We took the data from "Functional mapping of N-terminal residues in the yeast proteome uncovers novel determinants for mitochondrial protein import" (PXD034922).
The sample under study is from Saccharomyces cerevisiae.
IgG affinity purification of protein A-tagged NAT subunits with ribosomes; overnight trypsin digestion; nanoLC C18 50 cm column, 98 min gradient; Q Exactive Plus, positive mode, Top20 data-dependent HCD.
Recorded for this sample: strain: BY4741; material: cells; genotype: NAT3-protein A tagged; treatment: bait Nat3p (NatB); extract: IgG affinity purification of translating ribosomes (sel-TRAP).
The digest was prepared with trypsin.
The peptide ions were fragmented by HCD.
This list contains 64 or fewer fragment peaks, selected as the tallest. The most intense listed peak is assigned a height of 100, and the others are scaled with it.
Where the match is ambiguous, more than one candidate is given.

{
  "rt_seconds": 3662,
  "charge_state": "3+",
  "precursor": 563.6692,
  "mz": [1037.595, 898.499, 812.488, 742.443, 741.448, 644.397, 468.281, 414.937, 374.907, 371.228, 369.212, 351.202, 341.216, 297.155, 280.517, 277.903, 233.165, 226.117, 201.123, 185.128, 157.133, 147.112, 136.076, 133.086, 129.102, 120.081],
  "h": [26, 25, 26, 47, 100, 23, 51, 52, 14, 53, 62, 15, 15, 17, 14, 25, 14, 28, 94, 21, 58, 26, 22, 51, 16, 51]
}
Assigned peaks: y1-H2O 129.10, y1 147.11, a2 157.13, b2 185.13, int. PQA 297.16, int. LPAS 369.21, y7^2 371.23, int. PASLV 468.28, y6 644.40, y7 741.45, y8 812.49, y10 1037.60
ID: ALPASLVPQAPPVLTSK
Posterior probability: 90%
Bond coverage: 6 of 16; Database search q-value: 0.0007; Species: Saccharomyces cerevisiae; Neutral mass: 1687.986 Da; Order not shown by the fragments: A1-L2, P3-V7, P8-Q9, P12-S16